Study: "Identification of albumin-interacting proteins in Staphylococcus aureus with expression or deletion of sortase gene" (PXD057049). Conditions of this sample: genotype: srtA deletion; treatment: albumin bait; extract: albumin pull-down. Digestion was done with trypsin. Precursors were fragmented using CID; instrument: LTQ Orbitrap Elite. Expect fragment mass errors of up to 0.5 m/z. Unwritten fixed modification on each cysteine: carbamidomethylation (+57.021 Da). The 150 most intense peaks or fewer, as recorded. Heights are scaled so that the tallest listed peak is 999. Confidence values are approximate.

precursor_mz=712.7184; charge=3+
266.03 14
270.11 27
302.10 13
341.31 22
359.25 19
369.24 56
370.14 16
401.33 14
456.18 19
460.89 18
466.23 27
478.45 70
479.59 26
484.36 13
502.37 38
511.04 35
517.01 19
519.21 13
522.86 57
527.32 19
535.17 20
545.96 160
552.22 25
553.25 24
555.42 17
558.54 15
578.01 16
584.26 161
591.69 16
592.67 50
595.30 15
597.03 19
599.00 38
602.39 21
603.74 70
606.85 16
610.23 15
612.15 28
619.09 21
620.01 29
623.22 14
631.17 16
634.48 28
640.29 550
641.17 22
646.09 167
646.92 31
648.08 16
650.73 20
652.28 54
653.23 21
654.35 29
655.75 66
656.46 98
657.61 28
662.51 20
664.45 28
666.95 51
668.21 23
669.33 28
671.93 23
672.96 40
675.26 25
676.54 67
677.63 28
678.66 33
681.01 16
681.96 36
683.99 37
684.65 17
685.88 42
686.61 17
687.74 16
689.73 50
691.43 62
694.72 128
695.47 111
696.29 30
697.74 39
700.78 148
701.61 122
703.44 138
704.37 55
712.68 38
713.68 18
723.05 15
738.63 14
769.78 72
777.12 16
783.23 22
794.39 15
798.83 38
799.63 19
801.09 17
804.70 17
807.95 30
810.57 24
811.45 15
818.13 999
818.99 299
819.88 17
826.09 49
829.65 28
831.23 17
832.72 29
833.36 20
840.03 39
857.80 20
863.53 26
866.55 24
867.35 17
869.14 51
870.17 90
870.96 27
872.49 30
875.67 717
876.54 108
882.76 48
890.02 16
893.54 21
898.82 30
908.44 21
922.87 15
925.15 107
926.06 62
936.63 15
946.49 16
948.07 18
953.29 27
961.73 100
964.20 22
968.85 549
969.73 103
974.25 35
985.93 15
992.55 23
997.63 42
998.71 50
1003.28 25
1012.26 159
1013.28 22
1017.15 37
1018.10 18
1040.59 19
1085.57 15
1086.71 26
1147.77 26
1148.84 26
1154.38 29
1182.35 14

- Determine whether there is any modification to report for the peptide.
  The answer is no.

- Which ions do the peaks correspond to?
  818.13 (y14²⁺), 545.96 (y14³⁺), 875.67 (y15²⁺ +D), 584.26 (y15³⁺), 925.15 (y16²⁺ +V), 968.85 (y17²⁺ +S), 646.09 (y17³⁺), 1012.26 (y18²⁺ +S), 502.37 (b5), 640.29 (b12²⁺), 703.44 (y12-H2O²⁺), 695.47 (b7-H2O)

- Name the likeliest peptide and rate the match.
  1. LSSVDPNLQNIPVRLEEGR, 0.99

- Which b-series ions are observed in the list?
  b5 and b12.

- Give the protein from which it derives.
  DNA polymerase I (polA, A0AB74Q1J9), residues 616 to 634; it is shared, with other genes numbering 2.

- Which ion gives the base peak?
  The ion y14²⁺ accounts for m/z 818.13: the last 14 residues (PNLQNIPVRLEEGR), charge 2+.